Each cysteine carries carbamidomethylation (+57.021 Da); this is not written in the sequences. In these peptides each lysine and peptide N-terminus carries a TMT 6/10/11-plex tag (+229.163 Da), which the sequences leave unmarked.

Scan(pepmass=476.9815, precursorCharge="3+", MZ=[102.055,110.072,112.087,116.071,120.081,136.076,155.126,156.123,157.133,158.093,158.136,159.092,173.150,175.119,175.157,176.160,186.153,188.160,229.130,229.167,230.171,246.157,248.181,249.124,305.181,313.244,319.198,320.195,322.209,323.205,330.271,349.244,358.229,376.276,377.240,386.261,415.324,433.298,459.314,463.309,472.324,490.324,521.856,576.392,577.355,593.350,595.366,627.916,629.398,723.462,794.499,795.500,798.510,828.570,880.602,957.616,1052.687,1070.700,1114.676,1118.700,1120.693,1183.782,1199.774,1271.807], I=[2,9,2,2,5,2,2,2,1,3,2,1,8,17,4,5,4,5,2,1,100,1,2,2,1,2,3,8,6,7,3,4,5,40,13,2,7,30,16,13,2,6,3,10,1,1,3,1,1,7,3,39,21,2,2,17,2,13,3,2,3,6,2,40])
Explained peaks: 102.055 [E immonium] | 112.087 [R-NH3 immonium] | 158.093 [y(1)-NH3] | 175.119 [y(1)] | 229.130 [y(2)-NH3] | 230.171 [cleaved tag] | 246.157 [y(2)] | 358.229 [b(1)] | 472.324 [y(4)] | 627.916 [b(7)(2+)] | 828.570 [b(3)] | 957.616 [b(4)] | 1052.687 [b(5)-H2O] | 1070.700 [b(5)] | 1183.782 [b(6)]
Match: QLKEILAR [fairly high]
Mods: only the fixed ones | Formula: C59[13C]8H119N15[15N]2O16 | Theoretical neutral mass: 1427.9230 Da | Error: -0.2 ppm | Explained intensity: 33% | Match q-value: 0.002

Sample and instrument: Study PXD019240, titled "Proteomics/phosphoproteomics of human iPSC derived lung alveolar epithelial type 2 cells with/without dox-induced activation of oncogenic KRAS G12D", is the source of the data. The specimen is from Homo sapiens. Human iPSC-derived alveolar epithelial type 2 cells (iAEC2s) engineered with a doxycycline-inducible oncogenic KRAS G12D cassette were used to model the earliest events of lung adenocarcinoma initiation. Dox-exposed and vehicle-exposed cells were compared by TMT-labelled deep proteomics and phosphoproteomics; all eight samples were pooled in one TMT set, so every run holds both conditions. Protein cleavage by trypsin. Data were collected on Q Exactive HF-X. Fragment peaks have been charge-reduced to 1+ wherever their charge could be determined.